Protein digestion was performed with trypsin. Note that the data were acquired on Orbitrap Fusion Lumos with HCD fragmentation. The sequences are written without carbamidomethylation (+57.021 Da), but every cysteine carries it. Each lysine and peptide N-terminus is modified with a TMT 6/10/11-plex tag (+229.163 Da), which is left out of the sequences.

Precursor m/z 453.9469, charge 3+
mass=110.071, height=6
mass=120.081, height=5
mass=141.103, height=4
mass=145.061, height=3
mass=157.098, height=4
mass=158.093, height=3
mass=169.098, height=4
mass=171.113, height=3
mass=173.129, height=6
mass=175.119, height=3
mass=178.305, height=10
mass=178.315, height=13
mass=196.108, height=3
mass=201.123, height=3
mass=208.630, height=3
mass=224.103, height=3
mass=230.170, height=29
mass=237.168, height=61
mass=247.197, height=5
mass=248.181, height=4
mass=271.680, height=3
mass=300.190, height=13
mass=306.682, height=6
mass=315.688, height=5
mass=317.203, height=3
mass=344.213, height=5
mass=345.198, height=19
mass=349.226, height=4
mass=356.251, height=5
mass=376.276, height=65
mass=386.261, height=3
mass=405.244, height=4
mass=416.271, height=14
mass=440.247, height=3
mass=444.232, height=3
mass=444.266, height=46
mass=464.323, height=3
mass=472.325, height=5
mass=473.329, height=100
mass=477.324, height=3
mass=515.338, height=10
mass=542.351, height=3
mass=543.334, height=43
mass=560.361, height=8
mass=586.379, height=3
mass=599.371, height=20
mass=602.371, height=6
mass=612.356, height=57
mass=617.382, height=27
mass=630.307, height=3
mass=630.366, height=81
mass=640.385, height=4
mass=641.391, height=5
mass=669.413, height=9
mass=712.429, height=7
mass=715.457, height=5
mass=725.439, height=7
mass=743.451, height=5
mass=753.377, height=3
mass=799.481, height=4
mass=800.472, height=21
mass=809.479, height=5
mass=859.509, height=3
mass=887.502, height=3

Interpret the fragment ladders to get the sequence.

The neutral mass of the precursor (m/z 453.9469, 3+) is 1358.819 Da.

In the y series, reading runs from the C-terminus and begins at water plus a proton (19.018):
y1 376.276: +357.258 = K(+229.16)
y2 473.329: +97.053 = P
y3 560.361: +87.032 = S
y4 617.382: +57.021 = G
What is left from the last y ion to MH+: 742.44 = unidentified residues

From the N-terminus, the b series, with one proton (1.007) as its origin:
b1 345.198: +344.191 = D with the terminal +229.16
b2 444.266: +99.068 = V
b3 543.334: +99.068 = V
b4 630.366: +87.032 = S
b5 743.451: +113.085 = L/I
b6 800.472: +57.021 = G
b7 887.502: +87.030 = S
Step from the last b ion to MH+ less water: 454.31 = a gap (could be K(+229.16) + P, in either order)

The matched sequence, DVVSLGSPK, has a theoretical mass of 1358.818 Da. The ladders do not distinguish L from I.

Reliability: 99%
Fragment matches: internal GS = 145.06, internal LG = 171.11, internal SL-CO = 173.13, internal SL = 201.12, tag ion = 230.17, y2²⁺ = 237.17, y3-H2O²⁺ = 271.68, y4-H2O²⁺ = 300.19, a1 = 317.20, b1 = 345.20, y1 = 376.28, a2 = 416.27, b2 = 444.27, y2 = 473.33, a3 = 515.34, y3-H2O = 542.35, b3 = 543.33, y3 = 560.36, y4-H2O = 599.37, a4 = 602.37, b4-H2O = 612.36, y4 = 617.38, b4 = 630.37, a5 = 715.46, b5-H2O = 725.44, b5 = 743.45, y6-H2O = 799.48, b6 = 800.47, a7 = 859.51, b7 = 887.50